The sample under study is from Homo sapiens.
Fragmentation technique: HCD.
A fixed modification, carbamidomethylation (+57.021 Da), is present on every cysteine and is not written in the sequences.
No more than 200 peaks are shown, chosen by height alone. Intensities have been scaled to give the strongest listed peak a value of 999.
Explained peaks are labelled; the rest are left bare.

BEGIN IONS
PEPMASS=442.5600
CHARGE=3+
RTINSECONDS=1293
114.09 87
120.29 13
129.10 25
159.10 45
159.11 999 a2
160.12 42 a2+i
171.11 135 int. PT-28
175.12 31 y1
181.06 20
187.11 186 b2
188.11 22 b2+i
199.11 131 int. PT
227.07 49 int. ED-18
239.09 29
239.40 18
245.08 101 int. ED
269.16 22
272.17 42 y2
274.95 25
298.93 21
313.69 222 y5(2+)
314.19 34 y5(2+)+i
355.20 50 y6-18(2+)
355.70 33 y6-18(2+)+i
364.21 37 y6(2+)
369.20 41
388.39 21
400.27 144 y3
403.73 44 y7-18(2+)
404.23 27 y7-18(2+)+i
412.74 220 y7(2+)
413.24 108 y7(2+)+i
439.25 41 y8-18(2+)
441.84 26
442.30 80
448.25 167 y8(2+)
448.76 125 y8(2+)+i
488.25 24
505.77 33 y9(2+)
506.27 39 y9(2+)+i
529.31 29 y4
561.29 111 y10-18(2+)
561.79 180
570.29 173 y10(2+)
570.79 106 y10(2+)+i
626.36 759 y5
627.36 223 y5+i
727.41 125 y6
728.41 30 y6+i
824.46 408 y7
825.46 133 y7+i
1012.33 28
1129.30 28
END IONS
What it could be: {"SVEDAPTPEKPR": "probable"}
PTMs: none
Molecular formula: C56H92N16O21
Backbone bonds with an ion: 10 of 11
From protein: SWI/SNF complex subunit SMARCC2 (SMARCC2, Q8TAQ2)
Stretches of unproven order: S1-V2